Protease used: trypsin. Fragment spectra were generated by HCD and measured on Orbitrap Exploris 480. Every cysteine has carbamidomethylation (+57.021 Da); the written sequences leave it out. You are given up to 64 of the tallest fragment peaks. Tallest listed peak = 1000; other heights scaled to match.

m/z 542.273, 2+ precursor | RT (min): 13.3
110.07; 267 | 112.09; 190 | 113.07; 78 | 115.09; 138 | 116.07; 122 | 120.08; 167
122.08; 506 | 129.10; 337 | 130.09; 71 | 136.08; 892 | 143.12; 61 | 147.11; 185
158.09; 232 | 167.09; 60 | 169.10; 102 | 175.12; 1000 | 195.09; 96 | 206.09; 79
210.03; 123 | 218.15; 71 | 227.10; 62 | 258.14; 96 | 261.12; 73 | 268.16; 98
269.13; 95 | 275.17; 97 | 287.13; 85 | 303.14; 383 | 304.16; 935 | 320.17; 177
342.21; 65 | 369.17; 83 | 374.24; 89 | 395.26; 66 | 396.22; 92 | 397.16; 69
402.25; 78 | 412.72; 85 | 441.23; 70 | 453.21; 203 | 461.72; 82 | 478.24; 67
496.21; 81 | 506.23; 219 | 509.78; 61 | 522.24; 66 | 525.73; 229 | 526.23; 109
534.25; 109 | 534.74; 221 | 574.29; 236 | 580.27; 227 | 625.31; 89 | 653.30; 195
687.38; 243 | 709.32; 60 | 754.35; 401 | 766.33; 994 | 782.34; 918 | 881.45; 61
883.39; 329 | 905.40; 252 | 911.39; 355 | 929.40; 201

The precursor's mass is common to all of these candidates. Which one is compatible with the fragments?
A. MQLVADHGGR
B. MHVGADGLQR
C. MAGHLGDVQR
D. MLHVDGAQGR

C: MAGHLGDVQR.

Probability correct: 99%
Assignments:
y1: 175.12
H immonium: 110.07
y6: 687.38
y5: 574.29
y1-NH3: 158.09
R-NH3 immonium: 112.09
y7++: 412.72
a4: 369.17
y3: 402.25
y8++: 441.23
b4: 397.16
y8: 881.45
Apparently also in the isolation window: YRGEFEER (2+, m/z 543.25): y2 304.16, b2 320.17, b4 506.23, y4 580.27, b5 653.30, y6 766.33, b6 782.34, b7 911.39